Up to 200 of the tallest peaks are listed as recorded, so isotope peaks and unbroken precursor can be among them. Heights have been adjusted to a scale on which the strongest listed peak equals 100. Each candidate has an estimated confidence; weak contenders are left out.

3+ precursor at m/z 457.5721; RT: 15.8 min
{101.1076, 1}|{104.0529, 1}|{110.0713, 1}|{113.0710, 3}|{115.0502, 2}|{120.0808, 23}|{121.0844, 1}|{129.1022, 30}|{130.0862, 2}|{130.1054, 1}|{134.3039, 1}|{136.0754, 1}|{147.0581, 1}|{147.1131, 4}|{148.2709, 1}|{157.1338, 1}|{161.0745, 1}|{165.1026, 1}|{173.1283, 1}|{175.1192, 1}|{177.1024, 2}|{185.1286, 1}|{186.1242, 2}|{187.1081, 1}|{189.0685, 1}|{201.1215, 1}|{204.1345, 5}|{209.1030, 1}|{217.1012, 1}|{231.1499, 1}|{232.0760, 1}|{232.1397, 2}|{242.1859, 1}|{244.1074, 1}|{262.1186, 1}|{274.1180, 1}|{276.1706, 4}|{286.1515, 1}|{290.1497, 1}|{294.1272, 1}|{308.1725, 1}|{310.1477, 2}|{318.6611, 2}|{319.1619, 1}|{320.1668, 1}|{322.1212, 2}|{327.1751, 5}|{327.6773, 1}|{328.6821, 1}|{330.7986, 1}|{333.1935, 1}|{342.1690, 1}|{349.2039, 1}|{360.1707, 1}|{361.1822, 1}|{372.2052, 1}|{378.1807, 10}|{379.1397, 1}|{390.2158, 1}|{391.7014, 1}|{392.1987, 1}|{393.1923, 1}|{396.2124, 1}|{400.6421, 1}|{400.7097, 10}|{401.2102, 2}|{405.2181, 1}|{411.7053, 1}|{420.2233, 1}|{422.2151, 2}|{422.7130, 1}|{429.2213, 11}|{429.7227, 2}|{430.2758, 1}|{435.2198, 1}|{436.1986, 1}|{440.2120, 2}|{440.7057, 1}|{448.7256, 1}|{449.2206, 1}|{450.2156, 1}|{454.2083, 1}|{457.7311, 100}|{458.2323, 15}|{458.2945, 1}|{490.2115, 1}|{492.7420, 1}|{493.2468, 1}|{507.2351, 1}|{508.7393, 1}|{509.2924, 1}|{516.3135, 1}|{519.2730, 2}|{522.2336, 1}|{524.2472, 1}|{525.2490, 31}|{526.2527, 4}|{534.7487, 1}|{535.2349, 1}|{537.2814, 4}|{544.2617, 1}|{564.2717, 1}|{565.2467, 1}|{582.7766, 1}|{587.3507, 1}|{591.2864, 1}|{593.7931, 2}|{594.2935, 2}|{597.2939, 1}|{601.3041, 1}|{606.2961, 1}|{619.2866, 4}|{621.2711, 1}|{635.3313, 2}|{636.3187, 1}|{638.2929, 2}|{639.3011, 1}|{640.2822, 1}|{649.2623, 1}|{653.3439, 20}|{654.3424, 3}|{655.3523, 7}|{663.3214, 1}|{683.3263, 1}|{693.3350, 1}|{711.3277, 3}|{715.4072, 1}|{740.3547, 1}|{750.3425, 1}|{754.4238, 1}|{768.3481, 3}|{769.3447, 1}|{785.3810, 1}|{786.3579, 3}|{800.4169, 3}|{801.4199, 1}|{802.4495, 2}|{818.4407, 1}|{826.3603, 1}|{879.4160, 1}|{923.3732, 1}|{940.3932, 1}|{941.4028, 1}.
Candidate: AIVAHWKEACSR (prob. 0.90)
Chemical formula: C60H95N19O16S | Error: +1.4 ppm | Explained intensity: 4% | Bonds covered: 8 of 11 | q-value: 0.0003 | Protein: SAM-dependent methyltransferase (Amuc_2151, B2UPT1)
Peak identities:
ion	m/z
y1	175.1192
y4	436.1986
y5	565.2467
y6	693.3350
y7	879.4160
y7^2+	440.2120
y8^2+	508.7393
y9^2+	544.2617
y10^2+	593.7931
b2	185.1286
y5-H2O^2+	274.1180
a2	157.1338
immonium K	101.1076
immonium H	110.0713
y10^2+ isotope	594.2935
Likely also present: RIVNGDVPESMR, charge 3, m/z 458.24; its peaks: y3 393.1923, y4 522.2336, y5 619.2866, b6 655.3523, b7 754.4238

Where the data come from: The sample material stems from Akkermansia muciniphila ATCC BAA-835. Proteins were digested with trypsin. Mass spectrometer: Orbitrap Exploris 480. Fragmentation method: HCD.